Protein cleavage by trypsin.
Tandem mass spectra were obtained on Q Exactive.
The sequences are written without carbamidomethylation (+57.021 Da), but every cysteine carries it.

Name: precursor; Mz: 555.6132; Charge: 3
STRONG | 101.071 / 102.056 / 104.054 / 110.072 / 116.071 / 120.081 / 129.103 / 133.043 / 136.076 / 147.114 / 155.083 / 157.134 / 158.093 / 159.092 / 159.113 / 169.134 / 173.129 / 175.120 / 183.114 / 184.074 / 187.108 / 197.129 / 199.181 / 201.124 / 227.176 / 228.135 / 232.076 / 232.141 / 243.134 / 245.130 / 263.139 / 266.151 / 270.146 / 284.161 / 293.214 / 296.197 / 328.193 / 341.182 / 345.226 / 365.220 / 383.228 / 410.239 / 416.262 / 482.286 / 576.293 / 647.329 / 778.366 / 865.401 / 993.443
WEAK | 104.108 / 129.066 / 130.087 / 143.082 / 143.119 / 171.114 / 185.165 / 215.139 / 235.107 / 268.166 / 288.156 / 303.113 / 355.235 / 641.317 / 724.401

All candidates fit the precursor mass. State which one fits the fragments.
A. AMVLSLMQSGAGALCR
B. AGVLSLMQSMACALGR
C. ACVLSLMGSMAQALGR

Choice B, AGVLSLMQSMACALGR. Matching the b and y ions to the spectrum gives 3 for A, 10 for B and 5 for C.

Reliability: very strong
Peak identities: 101.07: a2, 104.05: imm M, 129.07: b2, 133.04: imm C(cam), 158.09: y1-17, 175.12: y1, 228.14: b3, 232.14: y2, 303.11: ACA internal, 328.19: y3-17, 345.23: y3, 410.24: b5-18, 416.26: y4, 576.29: y5, 647.33: y6, 778.37: y7, 865.40: y8